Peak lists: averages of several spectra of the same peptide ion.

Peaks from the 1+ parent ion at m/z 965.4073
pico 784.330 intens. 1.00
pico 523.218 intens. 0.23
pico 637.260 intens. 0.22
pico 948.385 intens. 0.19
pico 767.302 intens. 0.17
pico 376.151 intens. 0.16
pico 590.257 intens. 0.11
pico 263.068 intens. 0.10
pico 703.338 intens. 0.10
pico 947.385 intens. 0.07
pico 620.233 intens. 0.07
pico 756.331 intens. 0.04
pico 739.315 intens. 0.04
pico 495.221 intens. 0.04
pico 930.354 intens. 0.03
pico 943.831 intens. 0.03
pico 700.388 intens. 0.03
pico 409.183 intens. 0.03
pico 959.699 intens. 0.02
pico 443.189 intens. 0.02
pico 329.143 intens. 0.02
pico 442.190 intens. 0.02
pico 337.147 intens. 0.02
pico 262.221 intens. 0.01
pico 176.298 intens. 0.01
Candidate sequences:
1. DM[Oxidation]IFNFY 99%
Mods: oxidation on M2; Monoisotopic mass: 964.4001 Da; Residues whose order the peaks leave open: D1-M2
Fragment matches:
263.068 b2
329.143 y2
376.151 b3
409.183 internal FNF
443.189 y3
495.221 a4
523.218 b4
590.257 y4
620.233 b5-NH3
637.260 b5
703.338 y5
756.331 a6
767.302 b6-NH3
784.330 b6
947.385 parent-H2O

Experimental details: Ion dissociation was performed by HCD.